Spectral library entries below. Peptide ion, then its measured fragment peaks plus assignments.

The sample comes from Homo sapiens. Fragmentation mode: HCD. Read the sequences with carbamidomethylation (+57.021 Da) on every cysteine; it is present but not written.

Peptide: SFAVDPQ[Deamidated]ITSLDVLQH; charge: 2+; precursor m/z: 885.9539
110.072	10	imm H
115.087	4	?
120.082	18	imm F
143.119	14	internal AV-CO
144.082	5	?
156.078	20	y1+
162.092	6	?
171.114	10	internal AV
185.094	2	internal DP-CO
198.125	3	?
199.109	8	internal PQ[Deamidated]-CO
207.114	100	a2+
213.089	3	internal DP
215.104	3	internal VD
219.114	4	internal FA
226.120	24	?
227.104	18	internal PQ[Deamidated]
235.109	99	b2+
248.116	4	?
249.099	6	?
261.125	6	?
266.127	5	y2-H2O+
267.110	9	y2-NH3+
284.137	5	y2+
286.141	13	internal AVD
288.136	4	b3-H2O+
306.146	86	b3+
332.126	7	?
339.205	6	?
340.188	10	internal PQ[Deamidated]I
342.131	12	internal DPQ[Deamidated]
350.137	4	?
377.221	8	a4+
397.220	12	y3+
403.159	2	?
405.214	7	b4+
421.174	6	?
422.241	3	?
423.228	5	?
441.240	3	internal PQ[Deamidated]IT
455.216	2	internal DPQ[Deamidated]I
496.290	9	y4+
498.260	4	?
520.242	3	b5+
593.326	3	?
611.323	10	y5+
623.340	3	?
626.335	3	y11++
629.355	4	?
645.339	3	?
724.405	5	y6+
738.372	4	?
739.399	3	?
756.382	9	?
757.407	3	?
811.435	11	y7+
855.456	4	?
894.480	3	y8-H2O+
912.484	21	y8+
968.533	4	?
1025.575	8	y9+
1096.592	4	?
1251.667	24	y11+
1366.698	4	y12+
P(correct): 0.99

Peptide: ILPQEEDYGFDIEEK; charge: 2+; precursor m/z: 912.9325
101.071	10	imm Q
101.526	7	?
102.055	10	imm E
110.572	7	?
115.087	36	?
120.081	42	imm F
129.102	49	y1-H2O+
130.086	12	y1-NH3+
136.075	54	imm Y
143.118	7	?
147.113	38	y1+
157.097	10	?
198.123	17	?
199.180	37	a2+
201.123	29	?
226.118	100	?
227.175	9	b2+
241.081	9	?
243.133	9	?
258.144	28	y2-H2O+
276.155	26	y2+
302.098	9	?
310.175	11	?
340.159	10	?
355.161	38	internal PQE
378.127	12	?
387.189	12	y3-H2O+
405.198	10	y3+
449.168	9	?
454.779	8	?
457.255	11	?
484.199	10	internal PQEE
496.239	16	?
518.283	15	y4+
599.226	34	internal PQEED
611.257	12	?
633.310	8	y5+
657.349	16	?
691.289	8	?
730.343	13	?
780.375	8	y6+
799.843	12	y13++
800.342	36	?
837.391	13	y7+
1000.449	12	y8+
1036.446	9	?
1082.397	10	?
1150.654	12	?
1373.545	17	?
1374.570	11	?
P(correct): 0.99

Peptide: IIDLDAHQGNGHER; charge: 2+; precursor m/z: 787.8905
110.072	20	imm H
129.103	4	?
175.120	25	y1+
178.135	5	?
199.181	46	a2+
201.125	13	internal ID-CO
209.104	15	internal AH
227.177	17	b2+
229.119	20	internal ID
266.127	4	internal HQ
272.163	3	?
300.157	5	internal LDA
304.163	10	y2+
337.165	8	internal AHQ
342.204	53	b3+
344.147	17	internal DLD
415.183	18	internal DLDA
427.292	3	?
437.220	4	internal LDAH
439.220	4	?
441.221	5	y3+
450.200	5	?
457.231	4	internal IDLD
467.717	20	y8++
498.246	19	y4+
503.237	20	y9++
524.248	5	?
528.270	11	?
552.244	12	y10-NH3++
560.754	5	y10++
612.288	10	y5+
617.294	20	y11++
652.286	12	y6-NH3+
665.327	9	?
666.298	11	y12-NH3++
669.310	100	y6+
674.807	20	y12++
720.310	3	?
731.349	9	y13++
731.852	10	y13++ iso1
750.420	5	a7+
760.316	4	?
763.310	8	?
770.374	5	?
778.410	11	b7+
778.892	9	prec-H2O++
779.370	26	prec-NH3++
780.344	44	y7-NH3+
795.441	4	?
797.370	79	y7+
899.391	5	?
906.470	10	b8+
917.399	11	y8-NH3+
934.428	74	y8+
987.460	4	y9-H2O+
988.439	5	y9-NH3+
1005.464	67	y9+
1058.534	4	?
1103.487	4	?
1120.488	35	y10+
1233.586	5	y11+
1234.555	4	?
1348.610	24	y12+
1569.421	4	?
P(correct): 0.99